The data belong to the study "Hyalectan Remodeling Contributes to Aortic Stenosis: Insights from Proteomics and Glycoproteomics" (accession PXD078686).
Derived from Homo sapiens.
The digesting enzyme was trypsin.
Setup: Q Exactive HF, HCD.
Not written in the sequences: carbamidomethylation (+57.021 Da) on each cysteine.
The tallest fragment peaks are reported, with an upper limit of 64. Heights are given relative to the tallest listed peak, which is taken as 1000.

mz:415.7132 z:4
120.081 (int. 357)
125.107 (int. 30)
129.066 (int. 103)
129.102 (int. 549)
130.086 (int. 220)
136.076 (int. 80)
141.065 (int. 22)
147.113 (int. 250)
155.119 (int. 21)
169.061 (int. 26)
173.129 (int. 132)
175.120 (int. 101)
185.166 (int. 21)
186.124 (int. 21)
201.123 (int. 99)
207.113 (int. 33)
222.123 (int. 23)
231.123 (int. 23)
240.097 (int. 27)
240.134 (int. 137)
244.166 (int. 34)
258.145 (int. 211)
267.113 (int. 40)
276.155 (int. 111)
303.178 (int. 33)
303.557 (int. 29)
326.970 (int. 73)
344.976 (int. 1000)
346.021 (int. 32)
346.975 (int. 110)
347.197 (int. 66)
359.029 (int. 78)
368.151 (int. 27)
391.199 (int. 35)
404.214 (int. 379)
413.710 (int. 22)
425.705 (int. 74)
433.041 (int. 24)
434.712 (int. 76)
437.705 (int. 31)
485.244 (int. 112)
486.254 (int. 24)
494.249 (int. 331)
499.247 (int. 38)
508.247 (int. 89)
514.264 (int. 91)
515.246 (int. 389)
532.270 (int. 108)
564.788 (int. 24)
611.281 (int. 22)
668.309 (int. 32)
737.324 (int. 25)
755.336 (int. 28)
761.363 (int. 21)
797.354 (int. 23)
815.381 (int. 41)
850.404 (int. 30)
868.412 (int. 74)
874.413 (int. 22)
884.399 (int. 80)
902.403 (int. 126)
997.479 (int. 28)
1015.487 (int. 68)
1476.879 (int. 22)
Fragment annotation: {"147.11": "y1", "276.16": "y2", "347.20": "y3", "404.21": "y4", "532.27": "y5", "201.12": "b2", "391.20": "b7^2+", "868.41": "b8", "434.71": "b8^2+", "1015.49": "b9", "508.25": "b9^2+", "564.79": "b10^2+", "129.10": "y1-H2O", "130.09": "y1-NH3", "258.15": "y2-H2O", "514.26": "y5-H2O", "515.25": "y5-NH3", "850.40": "b8-H2O", "425.71": "b8-H2O^2+", "997.48": "b9-H2O", "499.25": "b9-H2O^2+", "173.13": "a2", "129.07": "int GA", "120.08": "imm(F)"}
Possible identities:
* LSEKHEGSFIQGAEK | 0.99
Modifications: none | Chemical formula: C72H114N20O25 | Share of listed intensity explained: 54% | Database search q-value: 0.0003 | Source protein: Complement component C6 (C6, P13671) | Species: Homo sapiens | Neutral mass: 1658.824 Da | Order not shown by the fragments: L1-S2, E3-G7